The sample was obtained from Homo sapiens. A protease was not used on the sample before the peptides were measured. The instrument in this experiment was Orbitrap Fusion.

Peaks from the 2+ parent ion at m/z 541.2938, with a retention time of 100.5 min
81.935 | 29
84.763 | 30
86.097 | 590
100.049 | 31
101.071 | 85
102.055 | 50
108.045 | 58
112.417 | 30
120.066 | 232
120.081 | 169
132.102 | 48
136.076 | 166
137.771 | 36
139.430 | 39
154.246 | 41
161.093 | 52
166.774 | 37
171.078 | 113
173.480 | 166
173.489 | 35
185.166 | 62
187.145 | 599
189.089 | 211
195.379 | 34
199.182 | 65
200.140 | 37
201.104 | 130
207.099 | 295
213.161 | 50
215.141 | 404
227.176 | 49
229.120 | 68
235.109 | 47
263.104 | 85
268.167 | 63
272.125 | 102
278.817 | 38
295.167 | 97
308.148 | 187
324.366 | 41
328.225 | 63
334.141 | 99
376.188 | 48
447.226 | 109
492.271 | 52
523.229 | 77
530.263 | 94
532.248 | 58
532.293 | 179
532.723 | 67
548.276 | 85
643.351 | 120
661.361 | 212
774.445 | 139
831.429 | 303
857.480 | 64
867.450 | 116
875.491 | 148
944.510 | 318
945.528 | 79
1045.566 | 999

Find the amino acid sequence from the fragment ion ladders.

The precursor's neutral mass is 1080.573 Da, given m/z 541.2938 and charge 2+.

y ions, from the C-terminus, starting at water plus a proton (19.018):
y1 120.066: +101.048 = T
y2 207.099: +87.033 = S
y3 308.148: +101.049 = T
y5 492.271: +184.123 = a gap that fits A + L/I (order open)
y? 867.450: +375.179 = a stretch that the mass alone does not identify
MH+ exceeds the last y ion by 214.13, corresponding to a gap that fits L/I + T (order open)

b ladder from the N-terminus, baseline proton = 1.007:
b2 215.141: +214.134 = a gap that fits L/I + T (order open)
b3 328.225: +113.084 = L/I
b? 661.361: +333.136 = a gap that fits F + W (order open)
b? 774.445: +113.084 = L/I
b? 875.491: +101.046 = T
Remainder from the last b ion to MH+ minus water: 188.08 = a gap that fits G + M, or S + T (order open)

Given the precursor mass, the b ion at 328.225 and the y ion at 492.271 break bonds that are 262.09 apart: a gap that fits D + F, or M + M (order open)
Given the precursor mass, the b ion at 661.361 and the y ion at 492.271 break bonds that are 71.04 apart: A

Together the steps give [gap 214.134]L[gap 262.09]ALTST, with each open stretch written as its mass. I and L are not distinguished.

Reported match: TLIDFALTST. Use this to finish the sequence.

214.134 = TL (calculated 214.132)
262.09 = DF (calculated 262.095)
Peptide mass: 1080.570 Da (calculated).

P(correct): 0.99
Peak labels: L/I immonium (86.097); y1-H2O (102.055); y1 (120.066); F immonium (120.081); a2 (187.145); y2-H2O (189.089); int LI-CO (199.182); y2 (207.099); b2 (215.141); int LI (227.176); int ID (229.120); int DF-CO (235.109); int DF (263.104); y3 (308.148); b3 (328.225); int DFA (334.141); int IDF (376.188); int IDFA (447.226); y5 (492.271); prec-H2O^2+ (532.293); b6-H2O (643.351); b6 (661.361); b7 (774.445); b8-H2O (857.480); y8 (867.450); b8 (875.491); b9-H2O (944.510)